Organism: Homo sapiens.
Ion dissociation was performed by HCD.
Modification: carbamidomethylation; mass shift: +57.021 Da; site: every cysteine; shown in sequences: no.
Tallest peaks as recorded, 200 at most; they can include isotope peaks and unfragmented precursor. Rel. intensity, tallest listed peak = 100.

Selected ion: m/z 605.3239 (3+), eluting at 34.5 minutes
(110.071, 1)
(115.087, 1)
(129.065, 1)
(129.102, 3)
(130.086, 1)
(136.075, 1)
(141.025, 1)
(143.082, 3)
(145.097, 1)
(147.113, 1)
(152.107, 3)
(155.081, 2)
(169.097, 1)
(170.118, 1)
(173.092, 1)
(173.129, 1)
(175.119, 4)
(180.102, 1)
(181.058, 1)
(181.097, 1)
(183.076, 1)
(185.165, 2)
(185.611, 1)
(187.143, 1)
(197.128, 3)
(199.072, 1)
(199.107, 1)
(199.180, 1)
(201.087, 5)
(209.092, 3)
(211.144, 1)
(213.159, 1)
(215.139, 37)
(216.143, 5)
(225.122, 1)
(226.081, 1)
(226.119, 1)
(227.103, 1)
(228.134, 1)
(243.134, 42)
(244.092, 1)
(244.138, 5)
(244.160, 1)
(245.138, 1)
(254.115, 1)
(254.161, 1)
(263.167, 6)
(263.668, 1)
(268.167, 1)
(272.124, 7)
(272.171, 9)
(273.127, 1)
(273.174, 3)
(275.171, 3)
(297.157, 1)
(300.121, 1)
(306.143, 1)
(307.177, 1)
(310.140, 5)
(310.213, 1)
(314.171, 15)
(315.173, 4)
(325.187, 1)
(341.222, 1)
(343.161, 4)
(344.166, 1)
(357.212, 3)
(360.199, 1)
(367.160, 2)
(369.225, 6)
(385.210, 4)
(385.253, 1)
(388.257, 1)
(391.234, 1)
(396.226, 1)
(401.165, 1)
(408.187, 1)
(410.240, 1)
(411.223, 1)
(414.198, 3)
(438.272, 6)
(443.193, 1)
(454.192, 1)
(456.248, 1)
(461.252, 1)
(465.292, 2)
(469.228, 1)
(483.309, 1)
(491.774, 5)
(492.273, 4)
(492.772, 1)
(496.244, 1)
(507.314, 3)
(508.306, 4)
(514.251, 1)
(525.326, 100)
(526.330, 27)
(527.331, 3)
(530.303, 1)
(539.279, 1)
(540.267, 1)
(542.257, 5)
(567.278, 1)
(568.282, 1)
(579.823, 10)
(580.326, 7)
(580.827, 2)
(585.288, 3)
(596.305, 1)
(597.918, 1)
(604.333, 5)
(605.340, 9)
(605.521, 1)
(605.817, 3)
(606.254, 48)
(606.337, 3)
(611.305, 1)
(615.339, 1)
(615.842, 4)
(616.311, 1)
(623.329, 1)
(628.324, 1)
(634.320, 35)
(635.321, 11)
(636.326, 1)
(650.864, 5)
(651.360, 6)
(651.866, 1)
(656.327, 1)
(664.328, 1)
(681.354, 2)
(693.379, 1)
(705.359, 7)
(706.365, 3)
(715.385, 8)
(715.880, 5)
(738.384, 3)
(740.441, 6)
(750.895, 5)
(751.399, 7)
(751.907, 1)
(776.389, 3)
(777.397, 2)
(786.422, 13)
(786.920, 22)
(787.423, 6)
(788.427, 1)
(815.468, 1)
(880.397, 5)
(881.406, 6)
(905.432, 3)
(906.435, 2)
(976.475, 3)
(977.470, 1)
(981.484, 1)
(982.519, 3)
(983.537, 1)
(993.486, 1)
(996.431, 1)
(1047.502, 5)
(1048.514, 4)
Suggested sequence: LQ[Deamidated]AAEAAPGLGPPDPRPR
Estimated probability: 99%
Mods: deamidation on Q2; Formula: C79H128N24O25; Monoisotopic mass: 1812.9482 Da; Bond coverage: 9 of 17; Protein: Membrane protein FAM174A (FAM174A, Q8TBP5); Position in protein: 34-51; Organism: Homo sapiens; Observed mass: 1812.950 Da; Residues the ladder does not order: L1-Q2, P8-D14, P15-R16
Marked peaks: internal AA-CO 115.087, internal AA 143.082, internal PG 155.081, internal AP 169.097, internal Q[Deamidated]A-CO 173.092, y1 175.119, internal Q[Deamidated]A 201.087, a2 215.139, a2 13C 216.143, b2-H2O 225.122, internal APG 226.119, internal GLG 228.134, b2 243.134, b2 13C 244.138, y2-H2O 254.161, y4++ 263.167, y4++ 13C 263.668, internal PGL 268.167, internal Q[Deamidated]AA 272.124, y2 272.171, internal Q[Deamidated]AA 13C 273.127, y2 13C 273.174, internal AAPG 297.157, internal PPD 310.140, b3 314.171, b3 13C 315.173, internal PGLG 325.187, internal AAEA 343.161, internal AAEA 13C 344.166, a4 357.212, y6-H2O++ 360.199, internal GPPD 367.160, b4 385.210, internal Q[Deamidated]AAE 401.165, b5-H2O 496.244, y4-H2O 507.314, y4-NH3 508.306, b5 514.251, y4 525.326, y4 13C 526.330, y4 13C2 527.331, b6-H2O 567.278, y11++ 579.823, y11++ 13C 580.326, y11++ 13C2 580.827, b6 585.288, y12++ 615.339, y5-NH3 623.329, y13++ 650.864, y13++ 13C 651.360, y13++ 13C2 651.866, b7 656.327, y14++ 715.385, y15++ 750.895, y15++ 13C 751.399, y15++ 13C2 751.907, y16++ 786.422, y16++ 13C 786.920, y16++ 13C2 787.423